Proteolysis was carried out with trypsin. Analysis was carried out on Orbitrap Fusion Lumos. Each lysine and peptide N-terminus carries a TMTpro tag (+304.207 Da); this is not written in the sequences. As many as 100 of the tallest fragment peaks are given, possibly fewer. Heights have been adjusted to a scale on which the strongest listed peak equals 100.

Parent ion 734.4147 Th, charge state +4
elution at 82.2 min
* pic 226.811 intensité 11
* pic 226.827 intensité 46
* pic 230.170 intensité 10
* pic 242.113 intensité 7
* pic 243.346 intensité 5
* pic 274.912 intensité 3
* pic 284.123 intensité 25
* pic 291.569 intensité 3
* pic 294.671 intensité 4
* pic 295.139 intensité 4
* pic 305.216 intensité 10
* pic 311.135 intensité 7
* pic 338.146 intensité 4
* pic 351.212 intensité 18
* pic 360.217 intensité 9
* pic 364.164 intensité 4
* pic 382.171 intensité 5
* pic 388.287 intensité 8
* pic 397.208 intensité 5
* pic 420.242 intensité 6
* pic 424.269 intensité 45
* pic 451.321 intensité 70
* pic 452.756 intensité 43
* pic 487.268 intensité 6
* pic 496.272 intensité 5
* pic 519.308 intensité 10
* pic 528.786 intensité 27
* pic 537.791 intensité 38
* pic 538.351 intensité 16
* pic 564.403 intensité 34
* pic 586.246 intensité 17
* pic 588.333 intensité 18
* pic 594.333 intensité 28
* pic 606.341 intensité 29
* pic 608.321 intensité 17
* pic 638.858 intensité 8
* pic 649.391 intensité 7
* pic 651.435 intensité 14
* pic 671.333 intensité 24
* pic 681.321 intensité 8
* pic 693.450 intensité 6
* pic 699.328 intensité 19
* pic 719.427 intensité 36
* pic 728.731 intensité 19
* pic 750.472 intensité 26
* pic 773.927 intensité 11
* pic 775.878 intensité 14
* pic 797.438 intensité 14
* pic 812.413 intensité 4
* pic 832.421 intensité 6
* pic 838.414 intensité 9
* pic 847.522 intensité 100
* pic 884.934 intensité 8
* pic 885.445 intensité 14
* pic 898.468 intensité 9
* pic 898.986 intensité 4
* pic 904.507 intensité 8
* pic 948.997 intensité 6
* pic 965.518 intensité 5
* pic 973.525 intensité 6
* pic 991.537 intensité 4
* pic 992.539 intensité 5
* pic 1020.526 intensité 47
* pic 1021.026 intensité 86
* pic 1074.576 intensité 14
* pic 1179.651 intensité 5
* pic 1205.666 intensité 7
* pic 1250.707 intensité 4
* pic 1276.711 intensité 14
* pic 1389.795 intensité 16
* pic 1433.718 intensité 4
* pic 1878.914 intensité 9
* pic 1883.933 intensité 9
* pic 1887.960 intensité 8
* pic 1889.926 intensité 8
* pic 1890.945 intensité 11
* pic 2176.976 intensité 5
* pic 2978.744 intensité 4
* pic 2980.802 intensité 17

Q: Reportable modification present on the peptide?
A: No, none.

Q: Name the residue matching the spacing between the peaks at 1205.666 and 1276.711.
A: The residue mass of alanine (A) is 71.037, which matches the gap of 71.045.

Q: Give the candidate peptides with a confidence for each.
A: DVSLQGSTLALPGSSAEGLPGEIK, firm

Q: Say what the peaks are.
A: 242.113 internal PGS, 284.123 internal PGE, 305.216 tag ion, 397.208 internal EGLP, 420.242 b1, 424.269 y5^2, 451.321 y1, 519.308 b2, 564.403 y2, 588.333 b3-H2O, 606.341 b3, 693.450 y3, 719.427 b4, 750.472 y4, 847.522 y5, 904.507 b6, 973.525 b7-H2O, 991.537 b7, 992.539 b7 isotope, 1074.576 b8-H2O, 1205.666 b9, 1276.711 b10, 1389.795 b11